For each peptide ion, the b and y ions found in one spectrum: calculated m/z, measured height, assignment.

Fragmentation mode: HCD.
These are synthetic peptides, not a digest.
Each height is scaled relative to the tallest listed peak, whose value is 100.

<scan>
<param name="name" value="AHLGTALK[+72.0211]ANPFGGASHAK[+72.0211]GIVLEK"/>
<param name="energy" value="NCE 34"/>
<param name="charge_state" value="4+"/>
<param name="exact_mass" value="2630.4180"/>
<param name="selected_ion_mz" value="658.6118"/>
<mass_to_charge>147.1128 209.1033 276.1505 276.1554 322.1874 356.2133 379.2088 389.2395 432.7505 468.2691 480.2565 488.3079 525.2905 528.2911 533.8164 551.2936 577.3324 612.8510 658.4134 664.3777 669.8724 743.4066 791.9330 848.9545 858.5295 864.4938 884.4730 929.5666 935.5309 987.5132 1049.5739 1066.6255 1153.6576 1338.7375 1485.8060</mass_to_charge>
<rel>15 15 12 12 17 2 3 19 5 2 5 18 2 16 4 23 2 3 100 36 36 27 57 6 7 18 4 8 20 2 10 7 5 11 2</rel>
<ion>"y1" "b2" "b6^2" "y2" "b3" "y9^3" "b4" "y3" "b8^2" "b9^2" "b5" "y4" "b10^2" "y15^3" "y9^2" "b6" "y10^2" "y11^2" "y6" "b7" "y13^2" "y14^2" "y15^2" "y16^2" "y7" "b8" "y17^2" "y8" "b9" "b19^2" "b10" "y9" "y10" "y13" "y14"</ion>
</scan>

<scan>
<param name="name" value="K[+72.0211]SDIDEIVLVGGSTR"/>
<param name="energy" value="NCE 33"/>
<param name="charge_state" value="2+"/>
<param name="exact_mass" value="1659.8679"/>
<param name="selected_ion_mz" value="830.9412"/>
<mass_to_charge>175.1190 276.1666 288.1554 363.1987 403.1823 420.2201 477.2416 516.2664 576.3100 631.2933 689.3940 760.3359 788.4625 873.4200 901.5466 1030.5891 1145.6161 1258.7002 1373.7271 1460.7592</mass_to_charge>
<rel>28 3 30 3 78 9 89 9 43 10 70 11 83 4 50 44 100 23 45 30</rel>
<ion>"y1" "y2" "b2" "y3" "b3" "y4" "y5" "b4" "y6" "b5" "y7" "b6" "y8" "b7" "y9" "y10" "y11" "y12" "y13" "y14"</ion>
</scan>

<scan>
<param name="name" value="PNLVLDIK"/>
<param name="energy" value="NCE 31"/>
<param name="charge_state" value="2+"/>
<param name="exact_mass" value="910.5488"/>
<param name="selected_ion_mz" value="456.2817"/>
<mass_to_charge>147.1128 212.1030 260.1969 325.1870 375.2238 424.2554 488.3079 537.3395 587.3763 652.3665 700.4603 814.5033</mass_to_charge>
<rel>56 75 100 58 11 12 26 6 27 25 43 36</rel>
<ion>"y1" "b2" "y2" "b3" "y3" "b4" "y4" "b5" "y5" "b6" "y6" "y7"</ion>
</scan>

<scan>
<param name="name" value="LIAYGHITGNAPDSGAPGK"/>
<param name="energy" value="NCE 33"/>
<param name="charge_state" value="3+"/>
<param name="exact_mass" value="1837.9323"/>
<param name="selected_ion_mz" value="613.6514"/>
<mass_to_charge>147.1128 204.1343 227.1754 298.2125 301.1870 364.6823 372.2242 429.2456 516.2776 592.7990 631.3046 655.3562 661.3284 662.3383 689.8391 728.3574 768.4403 799.3945 806.8893 863.4314 869.4880 913.4374 926.5094 970.4589 1040.5524 1071.5065 1111.5895 1184.5906</mass_to_charge>
<rel>14 13 27 7 100 26 6 8 25 3 18 9 6 1 4 44 7 9 20 2 1 4 3 13 11 32 8 12</rel>
<ion>"y1" "y2" "b2" "b3" "y3" "y8^2" "y4" "y5" "y6" "y13^2" "y7" "b6" "y14^2" "b13^2" "y15^2" "y8" "b7" "y9" "y17^2" "y18^2" "b8" "y10" "b9" "y11" "b10" "y12" "b11" "y13"</ion>
</scan>

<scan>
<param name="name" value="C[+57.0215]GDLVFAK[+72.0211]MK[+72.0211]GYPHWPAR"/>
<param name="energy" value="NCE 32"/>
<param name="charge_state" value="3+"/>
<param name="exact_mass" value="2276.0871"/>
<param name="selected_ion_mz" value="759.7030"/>
<mass_to_charge>172.1080 175.1190 343.2088 382.2036 492.2459 529.2881 592.3040 757.8823 763.3998 793.4008 916.4692 926.4631 983.4846 1183.6007 1314.6412</mass_to_charge>
<rel>5 39 81 9 6 90 25 23 100 24 15 10 57 42 56</rel>
<ion>"y3^2" "y1" "y3" "y6^2" "y8^2" "y4" "y9^2" "y11^2" "y6" "y12^2" "y14^2" "y7" "y8" "y9" "y10"</ion>
</scan>

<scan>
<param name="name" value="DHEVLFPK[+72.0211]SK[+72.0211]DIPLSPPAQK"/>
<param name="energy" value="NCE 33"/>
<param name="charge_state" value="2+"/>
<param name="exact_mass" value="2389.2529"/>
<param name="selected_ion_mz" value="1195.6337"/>
<mass_to_charge>147.1128 253.0931 382.1357 443.2613 481.2041 540.3140 594.2882 741.3566 837.4828 1649.9109</mass_to_charge>
<rel>21 37 75 18 56 100 38 22 53 21</rel>
<ion>"y1" "b2" "b3" "y4" "b4" "y5" "b5" "b6" "y8" "y14"</ion>
</scan>

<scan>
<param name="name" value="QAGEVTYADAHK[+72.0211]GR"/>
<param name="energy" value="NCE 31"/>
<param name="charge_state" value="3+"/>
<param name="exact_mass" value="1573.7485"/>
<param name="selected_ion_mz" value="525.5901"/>
<mass_to_charge>175.1190 200.1030 232.1404 285.1613 320.6799 378.1934 413.7119 432.2565 495.2436 545.7675 569.3154 572.2569 595.3016 640.3525 688.3337 755.3795 820.3835 826.4166 989.4799 1090.5276 1189.5961</mass_to_charge>
<rel>100 17 40 42 29 25 30 41 70 90 52 2 34 33 5 64 100 60 35 19 1</rel>
<ion>"y1" "b2" "y2" "y4^2" "y5^2" "y6^2" "y7^2" "y3" "y8^2" "y9^2" "y4" "b11^2" "y10^2" "y5" "y12^2" "y6" "b8" "y7" "y8" "y9" "y10"</ion>
</scan>

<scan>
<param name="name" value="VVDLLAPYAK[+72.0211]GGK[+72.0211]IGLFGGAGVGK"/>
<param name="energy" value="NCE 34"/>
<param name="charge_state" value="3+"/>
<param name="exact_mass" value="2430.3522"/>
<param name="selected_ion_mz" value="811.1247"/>
<mass_to_charge>147.1128 199.1441 204.1343 273.1557 303.2027 314.1711 346.6899 360.2242 403.2320 427.2551 431.2613 488.2827 488.2847 540.3392 545.3042 611.3763 645.3643 692.3726 708.4291 745.4223 780.9409 805.4567 862.4725 862.4781 871.4924 910.9989 942.5295 946.5175 975.5622 1175.6783 1232.6997 1256.6885 1289.7212 1456.8046 1489.8373 1560.8744 1723.9377 1820.9905</mass_to_charge>
<rel>5 16 29 1 7 51 1 24 3 23 11 17 17 13 48 14 1 45 1 7 1 12 100 100 2 19 4 5 39 5 11 1 40 1 10 8 2 2</rel>
<ion>"y1" "b2" "y2" "y7^2" "y3" "b3" "y8^2" "y4" "y9^2" "b4" "y5" "y6" "y11^2" "b5" "y7" "b6" "y14^2" "y8" "b7" "y15^2" "y16^2" "y9" "y17^2" "y10" "b8" "y18^2" "b9" "y19^2" "y11" "y12" "y13" "b12" "y14" "b13" "y15" "y16" "y17" "y18"</ion>
</scan>

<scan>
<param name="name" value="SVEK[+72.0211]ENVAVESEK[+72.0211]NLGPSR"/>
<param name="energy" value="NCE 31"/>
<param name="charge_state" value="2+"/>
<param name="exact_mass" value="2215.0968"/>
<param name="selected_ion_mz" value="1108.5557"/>
<mass_to_charge>175.1190 316.1503 359.2037 416.2252 516.2664 529.3093 643.3522 644.3306 645.3090 729.3834 759.3519 843.4683 858.4203 929.4575 972.5109 1028.5259 1059.5430 1188.5854 1287.6539 1358.6910 1457.7594 1700.8450 1800.8861</mass_to_charge>
<rel>29 7 32 57 28 25 28 24 10 4 63 12 54 32 9 4 53 91 41 100 2 3 5</rel>
<ion>"y1" "b3" "y3" "y4" "b4" "y5" "y6" "y11^2" "b5" "y13^2" "b6" "y7" "b7" "b8" "y8" "b9" "y9" "y10" "y11" "y12" "y13" "y15" "b15"</ion>
</scan>

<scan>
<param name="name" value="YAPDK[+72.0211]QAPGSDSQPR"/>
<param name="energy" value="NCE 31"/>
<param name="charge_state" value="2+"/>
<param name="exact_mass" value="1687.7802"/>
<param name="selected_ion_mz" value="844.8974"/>
<mass_to_charge>175.1190 235.1077 272.1717 332.1605 422.2014 447.1874 487.2623 521.7493 602.2892 621.8073 647.3035 679.3207 689.3213 727.8472 746.3428 763.3657 775.3621 843.3955 846.3992 914.4326 1042.4912 1242.6073 1357.6343 1454.6870</mass_to_charge>
<rel>2 5 10 1 2 1 18 1 3 5 4 1 4 39 6 3 2 100 13 41 13 5 2 5</rel>
<ion>"y1" "b2" "y2" "b3" "y8^2" "b4" "y4" "y10^2" "y5" "y11^2" "b5" "y12^2" "y6" "y13^2" "y7" "y14^2" "b6" "y8" "b7" "y9" "y10" "y11" "y12" "y13"</ion>
</scan>

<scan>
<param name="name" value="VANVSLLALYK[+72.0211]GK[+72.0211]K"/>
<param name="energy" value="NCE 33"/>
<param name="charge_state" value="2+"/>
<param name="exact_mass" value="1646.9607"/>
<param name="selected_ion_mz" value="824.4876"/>
<mass_to_charge>147.1128 171.1128 285.1557 347.2289 384.2242 404.2504 471.2562 584.3402 604.3665 651.3768 767.4298 880.5139 951.5510 1064.6350 1177.7191 1264.7511 1363.8196</mass_to_charge>
<rel>26 35 100 14 11 59 9 9 57 5 67 50 92 81 34 97 14</rel>
<ion>"y1" "b2" "b3" "y2" "b4" "y3" "b5" "b6" "y4" "b12^2" "y5" "y6" "y7" "y8" "y9" "y10" "y11"</ion>
</scan>